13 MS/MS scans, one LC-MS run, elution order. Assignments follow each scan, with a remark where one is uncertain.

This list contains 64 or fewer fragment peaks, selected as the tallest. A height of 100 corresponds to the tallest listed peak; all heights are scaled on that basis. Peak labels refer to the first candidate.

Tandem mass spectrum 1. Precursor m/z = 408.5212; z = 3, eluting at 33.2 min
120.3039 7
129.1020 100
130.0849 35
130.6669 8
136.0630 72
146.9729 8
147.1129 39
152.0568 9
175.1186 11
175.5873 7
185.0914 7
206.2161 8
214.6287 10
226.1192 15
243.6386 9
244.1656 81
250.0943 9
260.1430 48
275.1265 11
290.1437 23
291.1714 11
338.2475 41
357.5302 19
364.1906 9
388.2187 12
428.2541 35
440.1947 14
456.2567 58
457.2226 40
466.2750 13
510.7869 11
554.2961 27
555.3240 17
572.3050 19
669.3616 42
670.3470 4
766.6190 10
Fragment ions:
y1-H2O 129.1020
y2 244.1656
b2 260.1430
y7 669.3616
b4-H3PO4 457.2226
y1 147.1129
y1-NH3 130.0849
y4 428.2541
y6-H2O 554.2961
y6 572.3050
internal QP 226.1192
y4^2 214.6287
internal SP 185.0914
Best hit: KMS[Phospho]QPGSPSPK
Estimated confidence: 99%
Formula: C48H83N14O19PS
Calculated monoisotopic mass: 1222.5417 Da
Share of listed intensity explained: 55%
Protein: Chromodomain-helicase-DNA-binding protein 4 (CHD4, Q14839)
Residues: 1529-1539
Protein's organism: Homo sapiens

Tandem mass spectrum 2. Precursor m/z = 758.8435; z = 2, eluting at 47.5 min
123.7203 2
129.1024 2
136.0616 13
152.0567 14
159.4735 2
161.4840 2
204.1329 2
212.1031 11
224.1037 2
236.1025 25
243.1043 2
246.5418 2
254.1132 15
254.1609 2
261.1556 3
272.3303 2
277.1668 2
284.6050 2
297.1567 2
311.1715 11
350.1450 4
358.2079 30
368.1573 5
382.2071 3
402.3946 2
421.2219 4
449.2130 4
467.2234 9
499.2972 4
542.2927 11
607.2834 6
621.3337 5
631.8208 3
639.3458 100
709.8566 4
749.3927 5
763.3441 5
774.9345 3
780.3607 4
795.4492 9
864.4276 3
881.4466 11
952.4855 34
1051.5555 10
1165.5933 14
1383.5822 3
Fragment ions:
y7 639.3458
y10 952.4855
y4 358.2079
b3-H3PO4 254.1132
y12 1165.5933
internal PN 212.1031
y6 542.2927
y7-H2O^2 311.1715
y9 881.4466
y11 1051.5555
b5-H3PO4 467.2234
y8-H2O 749.3927
b4-H3PO4 368.1573
y7-H2O 621.3337
prec-H3PO4^2 709.8566
b8-H3PO4 780.3607
y9-NH3 864.4276
y3 261.1556
internal PNVA 382.2071
y13^2 631.8208
y2 204.1329
y1-H2O 129.1024
Best hit: SS[Phospho]PNVANQPPSPGGK
Estimated confidence: 85%
Next best: S[Phospho]SPNVANQPPSPGGK, 15%
Formula: C60H98N19O25P
Calculated monoisotopic mass: 1515.6719 Da
Share of listed intensity explained: 72%
Protein: Afadin (AFDN, P55196)
Residues: 1172-1186
Protein's organism: Homo sapiens

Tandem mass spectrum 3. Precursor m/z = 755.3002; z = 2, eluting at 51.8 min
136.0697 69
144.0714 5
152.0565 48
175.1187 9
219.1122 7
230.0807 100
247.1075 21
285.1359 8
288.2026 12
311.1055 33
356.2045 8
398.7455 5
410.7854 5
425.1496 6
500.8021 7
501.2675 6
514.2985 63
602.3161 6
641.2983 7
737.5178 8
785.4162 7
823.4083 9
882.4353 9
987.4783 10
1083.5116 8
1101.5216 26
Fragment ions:
y4 514.2985
b2 311.1055
y10-H3PO4 1101.5216
b2-CH4SO 247.1075
y2 288.2026
y9-H3PO4 987.4783
y1 175.1187
y7-H3PO4 785.4162
b3 425.1496
Best hit: YM[Oxidation]NSDTTS[Phospho]PELR
Estimated confidence: 60%
Next best: YM[Oxidation]NSDT[Phospho]TSPELR, 25%; YM[Oxidation]NSDTT[Phospho]SPELR, 10%
Protein: Paired amphipathic helix protein Sin3a (SIN3A, Q96ST3)
Residues: 1105-1116
Protein's organism: Homo sapiens

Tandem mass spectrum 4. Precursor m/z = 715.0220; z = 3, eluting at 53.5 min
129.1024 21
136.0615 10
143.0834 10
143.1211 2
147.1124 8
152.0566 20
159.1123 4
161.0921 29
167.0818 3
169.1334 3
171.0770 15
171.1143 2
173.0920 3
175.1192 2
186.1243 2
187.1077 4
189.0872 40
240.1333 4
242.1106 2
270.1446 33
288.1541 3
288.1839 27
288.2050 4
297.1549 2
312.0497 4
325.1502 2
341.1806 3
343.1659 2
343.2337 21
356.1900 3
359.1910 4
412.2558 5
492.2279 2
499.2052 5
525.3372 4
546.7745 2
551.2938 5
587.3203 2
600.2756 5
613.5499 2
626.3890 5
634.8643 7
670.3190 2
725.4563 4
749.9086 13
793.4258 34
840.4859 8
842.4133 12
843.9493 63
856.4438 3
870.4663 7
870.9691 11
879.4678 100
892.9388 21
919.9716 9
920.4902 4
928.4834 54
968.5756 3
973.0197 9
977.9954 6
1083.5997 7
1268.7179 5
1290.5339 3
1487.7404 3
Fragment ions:
y17-H3PO4^2 879.4678
y16-H3PO4^2 843.9493
b2 189.0872
y15-H3PO4^2 793.4258
b3-H2O 270.1446
a2 161.0921
y16^2 892.9388
y1-H2O 129.1024
y3 343.2337
b2-H2O 171.0770
y14-H3PO4^2 749.9086
y15^2 842.4133
y8-H3PO4 840.4859
y1 147.1124
y10-H3PO4 1083.5997
y12-H3PO4^2 634.8643
y18^2 977.9954
y12-H3PO4 1268.7179
y6-H3PO4 626.3890
y4-H3PO4 412.2558
internal SV 187.1077
internal SV-CO 159.1123
y7-H3PO4 725.4563
b4 359.1910
y5-H3PO4 525.3372
y9-H3PO4 968.5756
b3 288.1541
b4-H2O 341.1806
internal AT 173.0920
internal VA 171.1143
internal GK 186.1243
y4-H2O 492.2279
Best hit: TSVATSTEGKDKDVTLS[Phospho]PVK
Estimated confidence: 98%
Formula: C87H152N23O37P
Calculated monoisotopic mass: 2142.0457 Da
Share of listed intensity explained: 68%
Protein: Biorientation of chromosomes in cell division protein 1-like 1 (BOD1L1, Q8NFC6)
Residues: 1515-1534
Protein's organism: Homo sapiens

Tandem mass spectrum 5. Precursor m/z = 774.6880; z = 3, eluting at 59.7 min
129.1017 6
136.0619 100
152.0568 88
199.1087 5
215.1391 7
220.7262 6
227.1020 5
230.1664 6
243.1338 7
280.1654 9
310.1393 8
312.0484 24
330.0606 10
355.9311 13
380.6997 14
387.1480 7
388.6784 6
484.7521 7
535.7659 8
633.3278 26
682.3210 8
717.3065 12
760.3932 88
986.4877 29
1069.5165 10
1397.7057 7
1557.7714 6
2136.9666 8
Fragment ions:
y7 760.3932
y9 986.4877
y12-H3PO4^2 633.3278
y7^2 380.6997
y10-H3PO4 1069.5165
y12^2 682.3210
a2 215.1391
b2 243.1338
Best hit: LEPSTSTDQPVT[Phospho]PEPTSQATR
Estimated confidence: 90%
Formula: C93H153N26O41P
Calculated monoisotopic mass: 2321.0424 Da
Share of listed intensity explained: 36%
Protein: Mediator of DNA damage checkpoint protein 1 (MDC1, Q14676)
Residues: 1414-1434
Protein's organism: Homo sapiens

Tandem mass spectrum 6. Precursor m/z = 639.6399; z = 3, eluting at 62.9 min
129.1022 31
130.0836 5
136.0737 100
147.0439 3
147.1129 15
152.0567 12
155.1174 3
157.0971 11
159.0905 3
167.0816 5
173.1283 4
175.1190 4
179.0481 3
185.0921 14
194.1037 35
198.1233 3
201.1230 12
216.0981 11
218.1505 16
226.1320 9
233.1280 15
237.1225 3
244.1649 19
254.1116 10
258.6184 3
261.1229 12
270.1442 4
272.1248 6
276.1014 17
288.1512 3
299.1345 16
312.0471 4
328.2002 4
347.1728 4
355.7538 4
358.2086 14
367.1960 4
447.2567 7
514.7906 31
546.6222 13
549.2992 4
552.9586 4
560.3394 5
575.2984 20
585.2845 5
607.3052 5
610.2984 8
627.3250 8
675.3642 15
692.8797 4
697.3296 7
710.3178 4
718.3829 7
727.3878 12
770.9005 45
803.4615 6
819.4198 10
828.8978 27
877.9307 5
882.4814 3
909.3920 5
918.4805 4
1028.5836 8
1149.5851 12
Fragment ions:
immonium Y 136.0737
y1-H2O 129.1022
y9^2 514.7906
y15^2 828.8978
y2 218.1505
a2 233.1280
y1 147.1129
y6 675.3642
b2 261.1229
y2-NH3 201.1230
internal PSS-H2O 254.1116
y9 1028.5836
y4 447.2567
y7 803.4615
internal PSS 272.1248
y16^3 585.2845
y5 560.3394
y13-H3PO4^2 692.8797
y3-H2O 328.2002
y10-H3PO4^2 549.2992
Best hit: YPSSISSS[Phospho]PQKDLTQAK
Estimated confidence: 90%
Formula: C79H130N21O32P
Calculated monoisotopic mass: 1915.8928 Da
Share of listed intensity explained: 46%
Protein: Ubiquitin-associated protein 2-like (UBAP2L, Q14157)
Residues: 602-618
Protein's organism: Homo sapiens

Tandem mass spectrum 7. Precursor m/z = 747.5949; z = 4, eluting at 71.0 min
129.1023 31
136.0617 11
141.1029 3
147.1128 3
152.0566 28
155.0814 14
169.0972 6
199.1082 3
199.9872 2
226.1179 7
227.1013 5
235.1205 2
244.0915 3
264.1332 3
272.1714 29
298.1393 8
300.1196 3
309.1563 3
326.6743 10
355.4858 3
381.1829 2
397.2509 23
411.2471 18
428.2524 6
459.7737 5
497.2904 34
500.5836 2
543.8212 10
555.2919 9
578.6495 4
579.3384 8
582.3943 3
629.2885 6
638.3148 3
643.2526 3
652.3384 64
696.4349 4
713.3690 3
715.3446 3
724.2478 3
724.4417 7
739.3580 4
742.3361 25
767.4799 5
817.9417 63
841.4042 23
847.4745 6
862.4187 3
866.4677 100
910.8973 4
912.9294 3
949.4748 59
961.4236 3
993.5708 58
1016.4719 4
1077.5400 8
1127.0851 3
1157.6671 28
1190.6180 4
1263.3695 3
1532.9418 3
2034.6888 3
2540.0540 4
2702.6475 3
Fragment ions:
y6 652.3384
y9 949.4748
y2 272.1714
b7 742.3361
b8 841.4042
y6^2 326.6743
y5 555.2919
y10 1077.5400
internal PAE 298.1393
internal PGA 226.1179
internal KAEV 428.2524
y11 1190.6180
y17^2 910.8973
y18^2 961.4236
b3 300.1196
Best hit: [Acetyl]-ADANKAEVPGATGGDS[Phospho]PHLQPAEPPGEPR
Estimated confidence: 90%
Formula: C123H192N37O48P
Calculated monoisotopic mass: 2986.3458 Da
Share of listed intensity explained: 32%
Protein: Myelin expression factor 2 (MYEF2, Q9P2K5)
Residues: 2-30
Protein's organism: Homo sapiens

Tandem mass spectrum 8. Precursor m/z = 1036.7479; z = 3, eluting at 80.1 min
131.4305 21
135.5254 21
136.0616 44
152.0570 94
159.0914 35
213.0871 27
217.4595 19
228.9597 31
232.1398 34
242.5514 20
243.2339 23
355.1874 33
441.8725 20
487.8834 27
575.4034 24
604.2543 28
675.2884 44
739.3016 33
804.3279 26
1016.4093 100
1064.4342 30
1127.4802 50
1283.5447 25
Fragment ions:
y9 1016.4093
b11 1127.4802
y6 675.2884
immonium W 159.0914
y2 232.1398
y5 604.2543
internal PD 213.0871
y7 804.3279
y12-H3PO4 1283.5447
Best hit: ENATGHVESMAWTTPDPTS[Phospho]PDEAC[Carbamidomethyl]PDGR
Estimated confidence: 70%
Next best: ENATGHVESMAWTTPDPT[Phospho]SPDEAC[Carbamidomethyl]PDGR, 10%; ENATGHVESMAWTT[Phospho]PDPTSPDEAC[Carbamidomethyl]PDGR, 5%
Protein: BLOC-3 complex member HPS4 (HPS4, Q9NQG7)
Residues: 295-322
Protein's organism: Homo sapiens

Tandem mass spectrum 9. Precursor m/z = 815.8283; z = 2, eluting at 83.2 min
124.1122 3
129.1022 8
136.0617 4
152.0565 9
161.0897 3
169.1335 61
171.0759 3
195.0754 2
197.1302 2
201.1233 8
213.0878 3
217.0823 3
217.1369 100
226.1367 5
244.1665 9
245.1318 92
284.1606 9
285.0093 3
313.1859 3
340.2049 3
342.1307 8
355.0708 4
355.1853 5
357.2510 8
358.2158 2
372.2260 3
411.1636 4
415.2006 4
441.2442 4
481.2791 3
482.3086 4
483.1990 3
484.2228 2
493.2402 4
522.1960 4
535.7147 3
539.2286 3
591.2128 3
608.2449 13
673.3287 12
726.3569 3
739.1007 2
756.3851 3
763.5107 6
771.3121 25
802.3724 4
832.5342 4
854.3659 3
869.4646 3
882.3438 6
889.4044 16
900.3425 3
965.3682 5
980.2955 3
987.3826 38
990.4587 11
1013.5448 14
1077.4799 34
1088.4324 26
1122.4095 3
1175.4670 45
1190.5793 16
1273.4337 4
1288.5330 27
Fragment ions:
a2 217.1369
b2 245.1318
y10-H3PO4 1175.4670
y8-H3PO4 987.3826
y11-H3PO4 1288.5330
y9-H3PO4 1088.4324
y6-H3PO4 771.3121
y5-H3PO4 608.2449
y2 244.1665
y1-H2O 129.1022
internal LS 201.1233
y4-H3PO4 441.2442
y3 411.1636
y4-NH3 522.1960
y10 1273.4337
y7-H3PO4 900.3425
y4 539.2286
b3-H2O 340.2049
internal SE 217.0823
y3-H3PO4 313.1859
b3 358.2158
Best hit: LMLSTSEYS[Phospho]QS[Phospho]PK
Estimated confidence: 98%
Formula: C63H105N15O29P2S
Calculated monoisotopic mass: 1629.6399 Da
Share of listed intensity explained: 58%
Protein: TP53-binding protein 1 (TP53BP1, Q12888)
Residues: 515-527
Protein's organism: Homo sapiens

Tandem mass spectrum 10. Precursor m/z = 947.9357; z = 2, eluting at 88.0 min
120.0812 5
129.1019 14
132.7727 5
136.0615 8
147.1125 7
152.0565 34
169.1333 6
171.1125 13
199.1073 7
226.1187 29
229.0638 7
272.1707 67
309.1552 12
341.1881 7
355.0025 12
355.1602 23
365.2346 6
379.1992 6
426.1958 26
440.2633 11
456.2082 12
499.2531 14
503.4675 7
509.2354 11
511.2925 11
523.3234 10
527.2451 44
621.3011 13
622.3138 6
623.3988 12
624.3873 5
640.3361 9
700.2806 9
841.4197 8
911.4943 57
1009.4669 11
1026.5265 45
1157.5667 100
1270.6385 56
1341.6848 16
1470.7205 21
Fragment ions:
y11-H3PO4 1157.5667
y2 272.1707
y9-H3PO4 911.4943
y12-H3PO4 1270.6385
y10-H3PO4 1026.5265
b5 527.2451
internal PQ 226.1187
internal PQEA 426.1958
internal PQE 355.1602
y14-H3PO4 1470.7205
y13-H3PO4 1341.6848
a5 499.2531
a2 171.1125
b4 456.2082
b3-H2O 309.1552
b5-H2O 509.2354
y4-H3PO4 440.2633
y5-H3PO4 511.2925
y9 1009.4669
b2 199.1073
b6-H2O 622.3138
y6-H3PO4 624.3873
Best hit: TPQEAIMDGTEIAVS[Phospho]PR
Estimated confidence: 99%
Formula: C76H128N21O31PS
Calculated monoisotopic mass: 1893.8543 Da
Share of listed intensity explained: 76%
Protein: E3 ubiquitin-protein ligase RING1 (RING1, Q06587)
Residues: 24-40
Protein's organism: Homo sapiens

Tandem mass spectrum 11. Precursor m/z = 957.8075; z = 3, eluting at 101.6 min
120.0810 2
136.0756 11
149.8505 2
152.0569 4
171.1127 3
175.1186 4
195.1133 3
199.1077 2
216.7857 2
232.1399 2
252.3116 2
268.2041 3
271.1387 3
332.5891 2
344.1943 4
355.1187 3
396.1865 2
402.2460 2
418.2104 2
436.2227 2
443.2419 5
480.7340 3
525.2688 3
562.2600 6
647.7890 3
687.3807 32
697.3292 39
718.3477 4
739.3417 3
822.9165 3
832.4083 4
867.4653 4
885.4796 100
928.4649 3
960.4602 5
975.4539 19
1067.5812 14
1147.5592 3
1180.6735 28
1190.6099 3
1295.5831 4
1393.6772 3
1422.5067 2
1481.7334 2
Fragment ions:
y9 885.4796
y7 687.3807
y12-H3PO4 1180.6735
y11-H3PO4 1067.5812
immonium Y 136.0756
y9^2 443.2419
y9-H2O 867.4653
y7^2 344.1943
y1 175.1186
internal GL 171.1127
internal PP 195.1133
y11-H2O 1147.5592
internal GNV 271.1387
internal PPPGS 436.2227
y4 402.2460
internal PPGSG 396.1865
internal TP 199.1077
y2 232.1399
Best hit: VTPPPGSGPQNQYGNVLS[Phospho]LPTPTSGLGR
Estimated confidence: 90%
Formula: C122H196N35O43P
Calculated monoisotopic mass: 2870.3964 Da
Share of listed intensity explained: 64%
Protein: B-lymphocyte antigen CD19 (CD19, P15391)
Residues: 336-363
Protein's organism: Homo sapiens

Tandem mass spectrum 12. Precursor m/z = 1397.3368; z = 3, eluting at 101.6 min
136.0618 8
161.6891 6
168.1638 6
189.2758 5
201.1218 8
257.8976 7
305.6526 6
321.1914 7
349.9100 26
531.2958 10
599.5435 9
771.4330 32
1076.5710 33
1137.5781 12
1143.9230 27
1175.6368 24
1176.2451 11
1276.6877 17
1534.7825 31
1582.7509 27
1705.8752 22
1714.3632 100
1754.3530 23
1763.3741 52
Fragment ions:
y33-H3PO4^2 1714.3632
y33^2 1763.3741
y10 1076.5710
y7 771.4330
y30^2 1582.7509
y11 1175.6368
y33-H2O^2 1754.3530
y12 1276.6877
b2 201.1218
Best hit: TVSS[Phospho]PIPYTPS[Phospho]PSSSRPISPGLSYASHTVGFTPPTSLTR
Estimated confidence: 25%
Next best: TVS[Phospho]SPIPYTPSPSSSRPIS[Phospho]PGLSYASHTVGFTPPTSLTR, 10%; TVS[Phospho]SPIPYTPS[Phospho]PSSSRPISPGLSYASHTVGFTPPTSLTR, 5%

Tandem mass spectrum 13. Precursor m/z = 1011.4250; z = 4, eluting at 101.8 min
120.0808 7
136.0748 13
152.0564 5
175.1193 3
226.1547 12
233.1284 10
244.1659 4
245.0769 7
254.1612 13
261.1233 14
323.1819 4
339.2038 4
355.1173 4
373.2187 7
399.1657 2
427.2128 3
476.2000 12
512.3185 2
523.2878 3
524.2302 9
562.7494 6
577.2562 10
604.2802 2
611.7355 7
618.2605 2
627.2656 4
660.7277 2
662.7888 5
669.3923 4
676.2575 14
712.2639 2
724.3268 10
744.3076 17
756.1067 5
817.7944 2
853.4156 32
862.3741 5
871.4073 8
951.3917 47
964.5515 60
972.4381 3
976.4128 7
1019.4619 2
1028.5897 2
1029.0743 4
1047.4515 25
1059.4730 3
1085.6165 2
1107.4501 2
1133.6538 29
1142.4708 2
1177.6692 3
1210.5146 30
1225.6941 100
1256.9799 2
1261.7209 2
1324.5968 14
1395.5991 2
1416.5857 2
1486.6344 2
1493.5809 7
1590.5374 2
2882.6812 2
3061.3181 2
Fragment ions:
y8 951.3917
y8-H3PO4 853.4156
b10 1210.5146
b9 1047.4515
y11 1324.5968
immonium Y 136.0748
y8^2 476.2000
b9^2 524.2302
y3 373.2187
b8 976.4128
immonium F 120.0808
b7 862.3741
y8-H3PO4^2 427.2128
y1 175.1193
b12 1486.6344
a9 1019.4619
b5 604.2802
Best hit: RANFDEENAYFEDEEEDSSNVDLPYIPAENS[Phospho]PTR
Estimated confidence: 90%
Formula: C169H245N44O70P
Calculated monoisotopic mass: 4041.6702 Da
Share of listed intensity explained: 35%
Protein: ATP-dependent RNA helicase DDX42 (DDX42, Q86XP3)
Residues: 66-99
Protein's organism: Homo sapiens

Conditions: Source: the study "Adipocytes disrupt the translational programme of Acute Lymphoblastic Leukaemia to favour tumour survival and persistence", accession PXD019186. The sample analysed here came from Homo sapiens. Recorded for this sample: strain: Nalm-6; material: leukaemia cells isolated from co-culture; health: acute lymphoblastic leukaemia; medium: RPMI 1640 with 10% FBS; extract: phosphopeptides (TiO2 enrichment). The digest was prepared with trypsin. Run on Q Exactive.